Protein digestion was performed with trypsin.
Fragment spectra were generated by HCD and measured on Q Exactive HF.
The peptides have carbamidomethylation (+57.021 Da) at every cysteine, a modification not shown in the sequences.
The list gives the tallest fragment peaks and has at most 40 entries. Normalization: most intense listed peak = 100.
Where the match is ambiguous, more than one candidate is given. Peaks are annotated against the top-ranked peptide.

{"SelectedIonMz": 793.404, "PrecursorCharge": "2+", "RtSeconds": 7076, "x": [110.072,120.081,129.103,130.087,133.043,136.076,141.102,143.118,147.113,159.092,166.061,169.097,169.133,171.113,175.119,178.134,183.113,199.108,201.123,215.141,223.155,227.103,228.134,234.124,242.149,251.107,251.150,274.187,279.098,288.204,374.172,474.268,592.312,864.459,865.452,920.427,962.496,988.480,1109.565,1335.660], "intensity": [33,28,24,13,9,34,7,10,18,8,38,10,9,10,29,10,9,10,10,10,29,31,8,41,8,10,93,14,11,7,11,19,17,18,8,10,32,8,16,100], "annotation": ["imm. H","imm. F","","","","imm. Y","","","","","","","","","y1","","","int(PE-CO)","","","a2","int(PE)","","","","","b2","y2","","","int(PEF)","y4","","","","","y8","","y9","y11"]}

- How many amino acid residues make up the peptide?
  Residue count: 13.

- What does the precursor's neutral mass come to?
  The neutral mass is 1584.793 Da, from (m/z − 1.00728) × 2.

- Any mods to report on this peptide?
  No modification to report.

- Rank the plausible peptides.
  {"LHPEFPYLDAEVR": 0.99}

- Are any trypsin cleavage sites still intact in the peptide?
  No, none.

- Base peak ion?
  What appears at m/z 1335.660 is y11, namely the last 11 residues (PEFPYLDAEVR), charge 1+.

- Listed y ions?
  y1, y2, y4, y8, y9 and y11.